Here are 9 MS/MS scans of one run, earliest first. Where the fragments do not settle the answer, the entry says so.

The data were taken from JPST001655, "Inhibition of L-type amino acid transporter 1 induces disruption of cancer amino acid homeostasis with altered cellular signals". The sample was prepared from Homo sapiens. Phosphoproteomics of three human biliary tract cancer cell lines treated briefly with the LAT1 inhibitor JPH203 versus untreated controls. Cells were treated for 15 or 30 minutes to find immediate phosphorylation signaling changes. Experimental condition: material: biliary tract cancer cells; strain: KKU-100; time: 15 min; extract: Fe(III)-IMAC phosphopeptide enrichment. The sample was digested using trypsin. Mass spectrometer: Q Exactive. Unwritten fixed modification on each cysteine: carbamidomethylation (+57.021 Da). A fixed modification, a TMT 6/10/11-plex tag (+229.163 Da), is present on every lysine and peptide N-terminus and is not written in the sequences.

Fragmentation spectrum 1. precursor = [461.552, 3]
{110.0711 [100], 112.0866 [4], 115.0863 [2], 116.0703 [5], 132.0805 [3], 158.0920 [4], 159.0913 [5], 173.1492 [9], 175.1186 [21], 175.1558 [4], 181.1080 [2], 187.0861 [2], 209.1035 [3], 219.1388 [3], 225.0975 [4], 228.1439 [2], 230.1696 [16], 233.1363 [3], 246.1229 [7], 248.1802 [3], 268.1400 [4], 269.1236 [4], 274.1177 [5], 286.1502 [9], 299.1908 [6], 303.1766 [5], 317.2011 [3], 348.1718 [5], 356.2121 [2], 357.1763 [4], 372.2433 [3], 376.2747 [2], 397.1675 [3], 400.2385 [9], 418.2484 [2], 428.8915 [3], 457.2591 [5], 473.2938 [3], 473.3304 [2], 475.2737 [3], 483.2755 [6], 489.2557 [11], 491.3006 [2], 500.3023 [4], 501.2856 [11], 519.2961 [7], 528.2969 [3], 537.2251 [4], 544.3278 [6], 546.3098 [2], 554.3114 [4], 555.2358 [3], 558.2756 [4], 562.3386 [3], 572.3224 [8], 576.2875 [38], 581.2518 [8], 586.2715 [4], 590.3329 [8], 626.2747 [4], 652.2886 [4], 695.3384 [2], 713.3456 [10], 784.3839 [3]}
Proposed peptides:
* S(ph)TTAHSWQR (uncertain)
* ST(ph)TAHSWQR (outside chance)
* STT(ph)AHSWQR (outside chance)
The site of the modification is ambiguous.
Taxon: Homo sapiens
Peak identities, assuming the first:
H immonium	110.0711
y4	576.2875
y1	175.1186
tag ion	230.1696
y3	489.2557
b3-H3PO4	501.2856
y5	713.3456
b2-H3PO4	400.2385
y2-NH3	286.1502
b4-H3PO4	572.3224
b3-H2O	581.2518
internal SW-CO	246.1229
y5-H2O 2+	348.1718
internal SW	274.1177
W immonium	159.0913
y2	303.1766
y1-NH3	158.0920
b4-H2O	652.2886
R-NH3 immonium	112.0866
y5 2+	357.1763
internal HS	225.0975
y4-H2O	558.2756
y6	784.3839
internal AH	209.1035
parent-H3PO4 3+	428.8915
b1	397.1675
y5-H2O	695.3384
internal AH-CO	181.1080

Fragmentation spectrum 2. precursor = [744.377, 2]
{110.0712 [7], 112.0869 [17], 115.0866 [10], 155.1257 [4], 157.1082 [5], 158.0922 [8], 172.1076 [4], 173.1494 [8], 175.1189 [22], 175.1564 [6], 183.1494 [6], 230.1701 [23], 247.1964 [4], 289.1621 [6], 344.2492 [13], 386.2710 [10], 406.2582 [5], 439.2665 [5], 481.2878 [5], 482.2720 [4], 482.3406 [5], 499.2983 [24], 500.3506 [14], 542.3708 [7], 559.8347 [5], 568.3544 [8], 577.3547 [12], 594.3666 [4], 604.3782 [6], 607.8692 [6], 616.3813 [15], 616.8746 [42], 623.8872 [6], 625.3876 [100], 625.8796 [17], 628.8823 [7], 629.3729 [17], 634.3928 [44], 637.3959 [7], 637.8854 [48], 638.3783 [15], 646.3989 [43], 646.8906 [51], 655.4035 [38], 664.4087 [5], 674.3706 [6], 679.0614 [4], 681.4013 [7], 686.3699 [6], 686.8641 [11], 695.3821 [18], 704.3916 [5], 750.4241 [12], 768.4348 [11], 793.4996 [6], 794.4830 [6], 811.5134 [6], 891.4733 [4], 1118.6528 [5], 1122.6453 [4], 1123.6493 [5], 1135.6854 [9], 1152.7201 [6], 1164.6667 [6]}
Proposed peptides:
* RRS(ph)LS(ph)PLGGR (probable)
Formula: C53[13C]4H105N20[15N]O21P2 | Explained intensity: 18% | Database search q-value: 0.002 | Taxon: Homo sapiens
Peak identities:
y5	499.2983
tag ion	230.1701
y1	175.1189
parent-H3PO4 2+	695.3821
R-NH3 immonium	112.0869
b1	386.2710
y1-NH3	158.0922
y7-H3PO4	681.4013
b2	542.3708
y3	289.1621
y1-H2O	157.1082
y5-NH3	482.2720
b5-H3PO4	891.4733

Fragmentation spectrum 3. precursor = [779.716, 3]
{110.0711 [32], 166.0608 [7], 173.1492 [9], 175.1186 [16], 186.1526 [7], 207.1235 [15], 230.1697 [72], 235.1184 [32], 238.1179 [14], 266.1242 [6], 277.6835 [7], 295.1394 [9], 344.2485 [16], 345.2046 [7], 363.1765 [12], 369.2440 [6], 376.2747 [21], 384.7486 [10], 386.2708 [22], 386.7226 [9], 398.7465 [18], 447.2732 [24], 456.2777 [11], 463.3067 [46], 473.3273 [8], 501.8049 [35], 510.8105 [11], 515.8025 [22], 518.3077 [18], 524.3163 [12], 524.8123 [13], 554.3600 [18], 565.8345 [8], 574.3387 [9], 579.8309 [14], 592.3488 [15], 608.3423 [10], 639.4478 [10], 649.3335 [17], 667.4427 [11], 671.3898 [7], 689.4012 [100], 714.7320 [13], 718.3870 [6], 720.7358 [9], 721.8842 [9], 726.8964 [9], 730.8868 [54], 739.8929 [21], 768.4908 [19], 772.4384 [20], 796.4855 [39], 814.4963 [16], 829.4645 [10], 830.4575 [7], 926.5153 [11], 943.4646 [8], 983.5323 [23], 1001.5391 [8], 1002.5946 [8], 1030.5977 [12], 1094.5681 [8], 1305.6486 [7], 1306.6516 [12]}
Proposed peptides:
* RVS(ph)LEPHQGPGT(ph)PESK (secure)
Formula: C89[13C]8H161N25[15N]2O35P2 | Explained intensity: 59% | Taxon: Homo sapiens
Peak identities:
y4	689.4012
tag ion	230.1697
y2	463.3067
b5-H3PO4	796.4855
internal PH	235.1184
H immonium	110.0711
b6-H3PO4 2+	447.2732
y8-H3PO4	983.5323
b7-H3PO4 2+	515.8025
b1	386.2708
y1	376.2747
y5-H3PO4	772.4384
b3-H3PO4	554.3600
b5-H3PO4 2+	398.7465
y3	592.3488
internal PH-CO	207.1235
b8-H3PO4 2+	579.8309
internal PHQ	363.1765
b7-H3PO4	1030.5977
b4-H3PO4	667.4427
y7-H3PO4	926.5153
b9-H3PO4 2+	608.3423
y6-H3PO4	829.4645
y3-H2O	574.3387
y5-H3PO4 2+	386.7226
y4-H2O	671.3898
y4 2+	345.2046
b3-H3PO4 2+	277.6835
internal HQ	266.1242

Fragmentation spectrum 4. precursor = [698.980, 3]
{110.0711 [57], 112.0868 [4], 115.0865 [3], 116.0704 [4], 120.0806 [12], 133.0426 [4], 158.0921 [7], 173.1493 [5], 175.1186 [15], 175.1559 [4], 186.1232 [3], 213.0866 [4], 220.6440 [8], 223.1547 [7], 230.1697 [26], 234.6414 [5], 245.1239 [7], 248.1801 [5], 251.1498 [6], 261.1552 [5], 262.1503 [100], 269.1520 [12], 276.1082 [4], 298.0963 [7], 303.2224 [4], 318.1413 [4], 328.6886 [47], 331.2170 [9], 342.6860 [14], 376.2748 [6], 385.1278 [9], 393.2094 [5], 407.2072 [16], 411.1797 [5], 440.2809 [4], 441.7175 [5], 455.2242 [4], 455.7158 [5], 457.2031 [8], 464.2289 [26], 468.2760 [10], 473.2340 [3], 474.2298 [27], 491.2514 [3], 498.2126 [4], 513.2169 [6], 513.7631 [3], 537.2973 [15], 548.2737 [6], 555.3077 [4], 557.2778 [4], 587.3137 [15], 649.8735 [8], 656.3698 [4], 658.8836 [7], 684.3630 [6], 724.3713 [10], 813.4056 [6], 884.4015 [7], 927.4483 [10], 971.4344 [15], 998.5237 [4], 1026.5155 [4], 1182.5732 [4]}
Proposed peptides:
* THS(ph)FENVSCHLPDSR (secure)
Formula: C82[13C]4H133N25[15N]O31PS | Explained intensity: 76% | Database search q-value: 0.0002 | Taxon: Homo sapiens
Peak identities:
y2	262.1503
H immonium	110.0711
y4	474.2298
tag ion	230.1697
b6-H3PO4 2+	464.2289
b5-H3PO4 2+	407.2072
b3-H3PO4	537.2973
y1	175.1186
y5	587.3137
y8	971.4344
b4-H3PO4 2+	342.6860
F immonium	120.0806
b3-H3PO4 2+	269.1520
b6-H3PO4	927.4483
b2	468.2760
y6	724.3713
b1	331.2170
internal SCH	385.1278
y4-NH3	457.2031
y1-NH3	158.0921
internal CH	298.0963
internal HL-CO	223.1547
y2-NH3	245.1239
y7	884.4015
internal HL	251.1498
b6 2+	513.2169
b4-H3PO4	684.3630
b5-H3PO4	813.4056
internal CHL	411.1797
b2 2+	234.6414
b3 2+	318.1413
a2	440.2809
internal SCHL	498.2126
a1	303.2224
b8-H3PO4 2+	557.2778
R-NH3 immonium	112.0868
internal PD	213.0866
C(cam) immonium	133.0426
b7-H3PO4	1026.5155
b7-H3PO4 2+	513.7631

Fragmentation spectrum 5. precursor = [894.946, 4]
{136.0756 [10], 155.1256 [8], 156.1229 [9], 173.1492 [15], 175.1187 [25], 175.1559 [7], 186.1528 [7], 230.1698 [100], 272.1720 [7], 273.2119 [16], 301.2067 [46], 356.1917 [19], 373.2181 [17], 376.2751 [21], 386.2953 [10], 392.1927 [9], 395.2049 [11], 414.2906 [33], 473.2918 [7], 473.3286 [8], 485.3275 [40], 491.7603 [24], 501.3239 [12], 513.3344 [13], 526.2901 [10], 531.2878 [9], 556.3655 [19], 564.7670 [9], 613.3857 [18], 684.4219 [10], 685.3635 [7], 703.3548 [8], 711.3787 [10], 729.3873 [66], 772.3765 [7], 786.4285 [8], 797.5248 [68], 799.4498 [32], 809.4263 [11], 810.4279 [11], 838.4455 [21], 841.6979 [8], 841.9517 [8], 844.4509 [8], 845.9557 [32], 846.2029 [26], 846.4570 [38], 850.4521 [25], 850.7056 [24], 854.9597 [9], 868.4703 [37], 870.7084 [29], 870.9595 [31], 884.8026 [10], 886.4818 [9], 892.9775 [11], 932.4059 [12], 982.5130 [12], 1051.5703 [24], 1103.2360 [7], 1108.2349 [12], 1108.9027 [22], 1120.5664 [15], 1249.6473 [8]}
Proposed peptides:
* ALAAGADSPKTEEARPS(ph)PAPGPGT(ph)PTGTPTR (uncertain)
* ALAAGADSPKT(ph)EEARPSPAPGPGT(ph)PTGTPTR (outside chance)
* ALAAGADS(ph)PKTEEARPSPAPGPGT(ph)PTGTPTR (outside chance)
The site of the modification is ambiguous.
Taxon: Homo sapiens
Peak identities, assuming the first:
tag ion	230.1698
y7	729.3873
b1	301.2067
b3	485.3275
b8-H2O	868.4703
b2	414.2906
b7	799.4498
y1	175.1187
y3-NH3	356.1917
b4	556.3655
b5	613.3857
y3	373.2181
a1	273.2119
y12-H3PO4	1120.5664
a2	386.2953
b6	684.4219
y7-H2O	711.3787
b8	886.4818
y5	531.2878
b13-NH3 2+	841.9517

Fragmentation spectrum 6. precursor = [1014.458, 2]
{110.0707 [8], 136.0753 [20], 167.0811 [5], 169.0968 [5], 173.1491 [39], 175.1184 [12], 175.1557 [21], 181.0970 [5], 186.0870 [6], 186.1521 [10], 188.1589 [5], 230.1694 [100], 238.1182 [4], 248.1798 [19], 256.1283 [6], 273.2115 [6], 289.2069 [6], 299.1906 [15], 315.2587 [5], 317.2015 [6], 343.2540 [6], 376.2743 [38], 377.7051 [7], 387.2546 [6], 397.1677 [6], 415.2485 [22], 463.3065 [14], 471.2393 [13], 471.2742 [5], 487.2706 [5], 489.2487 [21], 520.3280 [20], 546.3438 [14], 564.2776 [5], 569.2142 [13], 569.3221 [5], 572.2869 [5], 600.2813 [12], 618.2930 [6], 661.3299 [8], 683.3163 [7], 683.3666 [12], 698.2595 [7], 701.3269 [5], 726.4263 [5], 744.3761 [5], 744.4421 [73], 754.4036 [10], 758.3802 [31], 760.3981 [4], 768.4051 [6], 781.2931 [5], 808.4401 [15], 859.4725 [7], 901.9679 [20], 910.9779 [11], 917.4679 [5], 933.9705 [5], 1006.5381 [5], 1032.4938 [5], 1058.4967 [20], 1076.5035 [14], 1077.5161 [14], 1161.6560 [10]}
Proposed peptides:
* S(ph)GDEM(ox)IFDPTM(ox)SK (probable)
Formula: C77[13C]8H137N16[15N]2O32PS2 | Explained intensity: 39% | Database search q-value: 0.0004 | Taxon: Homo sapiens
Peak identities:
tag ion	230.1694
y5-CH4SO	744.4421
y1	376.2743
y5	808.4401
y3-CH4SO	546.3438
y2	463.3065
b3-H3PO4	471.2393
b3	569.2142
b4-H3PO4	600.2813
b4	698.2595
y6-CH4SO	859.4725
b1	397.1677
y7-CH4SO	1006.5381
b5-CH4SO	781.2931

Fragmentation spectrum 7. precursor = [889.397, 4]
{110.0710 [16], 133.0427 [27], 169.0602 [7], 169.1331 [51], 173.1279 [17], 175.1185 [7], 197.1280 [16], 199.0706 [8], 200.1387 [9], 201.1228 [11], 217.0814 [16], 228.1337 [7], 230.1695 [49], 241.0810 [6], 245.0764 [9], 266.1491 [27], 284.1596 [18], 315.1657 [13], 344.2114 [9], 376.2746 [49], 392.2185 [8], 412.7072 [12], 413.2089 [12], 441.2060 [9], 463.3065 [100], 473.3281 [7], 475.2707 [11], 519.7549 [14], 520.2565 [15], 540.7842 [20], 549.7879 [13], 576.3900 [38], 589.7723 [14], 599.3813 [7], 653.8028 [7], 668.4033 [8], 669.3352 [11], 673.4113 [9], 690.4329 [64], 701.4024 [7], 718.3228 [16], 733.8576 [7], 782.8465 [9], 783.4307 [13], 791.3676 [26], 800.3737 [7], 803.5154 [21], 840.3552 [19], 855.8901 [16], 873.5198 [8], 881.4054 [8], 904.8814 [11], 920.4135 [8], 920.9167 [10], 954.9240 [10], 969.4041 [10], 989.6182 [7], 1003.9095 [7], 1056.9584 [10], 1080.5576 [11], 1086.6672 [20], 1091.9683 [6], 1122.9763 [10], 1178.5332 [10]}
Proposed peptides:
* NVRS(ph)DIS(ph)DQEEDEESEGCPVSINLSK (secure)
Formula: C133[13C]8H232N36[15N]2O62P2S | Explained intensity: 73% | Taxon: Homo sapiens
Peak identities:
y2	463.3065
y4	690.4329
internal PV-CO	169.1331
y1	376.2746
tag ion	230.1695
y3	576.3900
internal PVS-H2O	266.1491
C(cam) immonium	133.0427
y5	803.5154
y8	1086.6672
b12-H3PO4 2+	840.3552
internal PVS	284.1596
internal SI-CO	173.1279
internal PV	197.1280
b10-H3PO4 2+	718.3228
internal ES	217.0814
b8-H3PO4 2+	589.7723
b5-H3PO4	783.4307
internal SIN	315.1657
internal SI	201.1228
b13-H3PO4 2+	904.8814
b14-H3PO4 2+	969.4041
b8-H3PO4	1178.5332
b1	344.2114
internal IN-CO	200.1387
b5 2+	441.2060
y4-NH3	673.4113
internal ED	245.0764
b11-H3PO4 2+	782.8465
b5-H3PO4 2+	392.2185
y6-NH3	873.5198
b4-H3PO4	668.4033
internal ES-H2O	199.0706
b5	881.4054
internal IN	228.1337
b3	599.3813
y7	989.6182
b9-H3PO4 2+	653.8028

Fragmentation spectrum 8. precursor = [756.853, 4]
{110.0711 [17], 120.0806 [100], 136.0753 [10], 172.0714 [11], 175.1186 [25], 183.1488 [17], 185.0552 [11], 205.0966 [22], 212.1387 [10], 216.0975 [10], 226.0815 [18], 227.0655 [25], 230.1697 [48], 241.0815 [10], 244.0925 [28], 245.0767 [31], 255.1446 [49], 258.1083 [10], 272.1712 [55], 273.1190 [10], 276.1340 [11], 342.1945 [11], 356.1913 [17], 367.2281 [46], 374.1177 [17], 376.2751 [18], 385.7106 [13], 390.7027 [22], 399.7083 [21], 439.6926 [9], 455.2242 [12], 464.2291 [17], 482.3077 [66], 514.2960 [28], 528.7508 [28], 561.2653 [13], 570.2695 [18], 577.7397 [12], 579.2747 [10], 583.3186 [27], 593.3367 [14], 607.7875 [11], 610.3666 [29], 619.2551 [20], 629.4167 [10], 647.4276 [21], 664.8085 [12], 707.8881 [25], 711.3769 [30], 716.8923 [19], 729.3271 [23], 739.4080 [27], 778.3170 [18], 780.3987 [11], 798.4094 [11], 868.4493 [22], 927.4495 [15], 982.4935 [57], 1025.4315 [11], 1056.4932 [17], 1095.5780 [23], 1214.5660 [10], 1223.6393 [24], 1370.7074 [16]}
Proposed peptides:
* HFS(ph)QSEETGNEVFGALNEEQPLPR (probable)
* HFSQS(ph)EETGNEVFGALNEEQPLPR (outside chance)
The site of the modification is ambiguous.
Formula: C125[13C]4H196N34[15N]O47P | Explained intensity: 77% | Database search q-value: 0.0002 | Taxon: Homo sapiens
Peak identities, assuming the first:
F immonium	120.0806
y4	482.3077
y8	982.4935
y2	272.1712
y2-NH3	255.1446
tag ion	230.1697
b1	367.2281
b4-H3PO4	711.3769
y5	610.3666
internal NE	244.0925
b7-H3PO4 2+	528.7508
b2	514.2960
y6	739.4080
b3-H3PO4	583.3186
y1	175.1186
y11	1223.6393
y9	1095.5780
b11-H3PO4 2+	729.3271
y7	868.4493
internal FG	205.0966
b5-H3PO4 2+	399.7083
b8-H2O 2+	619.2551
b11 2+	778.3170
internal NE-H2O	226.0815
b7-H3PO4	1056.4932
H immonium	110.0711
b6-H3PO4 2+	464.2291
b4-H3PO4 2+	356.1913
y12	1370.7074
b6-H3PO4	927.4495
y5-NH3	593.3367
b7 2+	577.7397
b10-H3PO4 2+	664.8085
internal FGA	276.1340
b5-H3PO4	798.4094
b6	1025.4315
internal GN	172.0714
b9-H3PO4 2+	607.7875
internal EQ	258.1083
internal TGN	273.1190
b8-H3PO4 2+	579.2747
b9-H3PO4	1214.5660
internal QS	216.0975
b5-H2O 2+	439.6926

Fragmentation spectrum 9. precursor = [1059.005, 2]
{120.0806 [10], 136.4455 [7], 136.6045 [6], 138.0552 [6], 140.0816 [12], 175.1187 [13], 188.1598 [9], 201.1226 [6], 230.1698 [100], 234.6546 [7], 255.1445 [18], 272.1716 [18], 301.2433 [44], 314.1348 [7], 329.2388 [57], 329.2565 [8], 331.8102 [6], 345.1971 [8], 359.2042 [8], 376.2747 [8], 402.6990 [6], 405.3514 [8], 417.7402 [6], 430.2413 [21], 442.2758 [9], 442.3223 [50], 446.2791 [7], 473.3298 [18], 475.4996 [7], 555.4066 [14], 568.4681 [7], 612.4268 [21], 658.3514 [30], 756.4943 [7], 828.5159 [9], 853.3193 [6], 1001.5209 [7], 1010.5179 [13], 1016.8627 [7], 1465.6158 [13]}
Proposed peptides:
* VLLGFS(ph)SDESDVEASPR (uncertain)
* VLLGFSS(ph)DESDVEASPR (outside chance)
* VLLGFSSDES(ph)DVEASPR (outside chance)
The site of the modification is ambiguous.
Taxon: Homo sapiens
Peak identities, assuming the first:
tag ion	230.1698
b1	329.2388
b2	442.3223
a1	301.2433
y6	658.3514
b4	612.4268
y4	430.2413
y2-NH3	255.1445
y2	272.1716
b3	555.4066
y1	175.1187
F immonium	120.0806
b6-H3PO4	828.5159
y3	359.2042